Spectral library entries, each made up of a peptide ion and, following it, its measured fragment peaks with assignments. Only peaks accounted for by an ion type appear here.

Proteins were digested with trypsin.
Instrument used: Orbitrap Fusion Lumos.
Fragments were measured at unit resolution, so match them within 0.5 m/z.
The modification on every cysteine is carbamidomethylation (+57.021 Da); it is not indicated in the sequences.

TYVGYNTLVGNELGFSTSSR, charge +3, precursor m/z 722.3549
237.2;0.17 "a2"
265.1;0.13 "b2"
450.3;0.08 "y4"
537.3;0.26 "y5"
584.3;0.07 "b5"
684.3;0.31 "y6"
704.3;0.16 "b13-H2O 2+ or b13-NH3 2+"
741.4;1.00 "y7"
781.5;0.12 "b7-H2O"
799.4;0.13 "b7"
854.4;0.42 "y8"
895.5;0.15 "b8-NH3"
912.5;0.10 "b8"
983.5;0.14 "y9"
993.5;0.07 "b9-H2O"
1011.6;0.09 "b9"
1097.7;0.10 "y10"
1137.6;0.11 "y11-NH3"
1154.6;0.39 "y11"
1253.7;0.14 "y12"
1311.7;0.12 "b12"
Assignment confidence: firm

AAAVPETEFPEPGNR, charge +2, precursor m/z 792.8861
214.1;0.14 "b3"
285.2;0.06 "a4"
313.3;0.03 "b4"
328.2;0.02 "y3-H2O"
443.3;0.09 "y4"
554.3;0.03 "y5-H2O"
636.9;0.09 "y11 2+"
669.4;0.18 "y6"
816.5;0.11 "y7"
945.5;0.05 "y8"
1046.6;0.13 "y9"
1175.6;0.06 "y10"
1254.6;0.04 "y11-H2O"
1272.6;1.00 "y11"
Assignment confidence: firm